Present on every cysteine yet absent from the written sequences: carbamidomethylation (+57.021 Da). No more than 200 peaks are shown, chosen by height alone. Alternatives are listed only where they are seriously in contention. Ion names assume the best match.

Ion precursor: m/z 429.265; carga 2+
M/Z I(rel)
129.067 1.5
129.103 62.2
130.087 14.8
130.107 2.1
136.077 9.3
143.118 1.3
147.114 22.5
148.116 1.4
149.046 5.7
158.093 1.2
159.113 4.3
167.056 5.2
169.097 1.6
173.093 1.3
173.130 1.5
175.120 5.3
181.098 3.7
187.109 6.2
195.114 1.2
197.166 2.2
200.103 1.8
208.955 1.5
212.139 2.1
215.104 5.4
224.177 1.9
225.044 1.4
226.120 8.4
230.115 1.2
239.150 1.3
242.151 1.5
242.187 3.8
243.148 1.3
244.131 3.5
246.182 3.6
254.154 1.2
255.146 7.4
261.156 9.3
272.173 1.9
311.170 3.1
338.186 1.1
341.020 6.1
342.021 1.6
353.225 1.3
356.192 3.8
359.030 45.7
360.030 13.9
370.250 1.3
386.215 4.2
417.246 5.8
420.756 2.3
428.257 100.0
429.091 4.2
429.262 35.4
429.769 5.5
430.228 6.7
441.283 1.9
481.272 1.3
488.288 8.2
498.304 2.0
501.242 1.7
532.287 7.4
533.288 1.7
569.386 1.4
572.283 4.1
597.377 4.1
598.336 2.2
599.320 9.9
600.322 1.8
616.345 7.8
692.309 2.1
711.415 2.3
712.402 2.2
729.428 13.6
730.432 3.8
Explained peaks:
129.103 → y(1)-H2O
130.087 → y(1)-NH3
130.107 → y(1)-H2O isotope
147.114 → y(1)
148.116 → y(1) isotope
212.139 → b(4)-H2O++
224.177 → b(2)-H2O
242.187 → b(2)
243.148 → y(2)-H2O
244.131 → y(2)-NH3
261.156 → y(2)
353.225 → b(3)-NH3
356.192 → internal QAGV
370.250 → b(3)
417.246 → y(4)
420.756 → p-NH3++
429.262 → p++
441.283 → b(4)
481.272 → b(5)-NH3
488.288 → y(5)
498.304 → b(5)
597.377 → b(6)
599.320 → y(6)-NH3
600.322 → y(6)-NH3 isotope
616.345 → y(6)
711.415 → b(7)
712.402 → y(7)-NH3
729.428 → y(7)
730.432 → y(7) isotope
Putative peptide: KLQAGVNK [99%]
Molecular formula: C37H68N12O11; Calculated monoisotopic mass: 856.5131 Da; Matched intensity: 44%; Neutral mass: 856.515 Da

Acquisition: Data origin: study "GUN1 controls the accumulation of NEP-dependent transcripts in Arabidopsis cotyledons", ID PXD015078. Sample from Arabidopsis thaliana. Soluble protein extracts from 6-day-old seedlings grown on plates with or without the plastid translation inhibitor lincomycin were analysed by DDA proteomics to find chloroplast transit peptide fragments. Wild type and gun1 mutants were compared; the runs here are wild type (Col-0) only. Recorded for this sample: strain: Col-0; genotype: wild type; material: seedlings (cotyledons); treatment: lincomycin; time: 6 days after sowing; extract: soluble protein fraction. For digestion, trypsin was used. Measured on Q Exactive.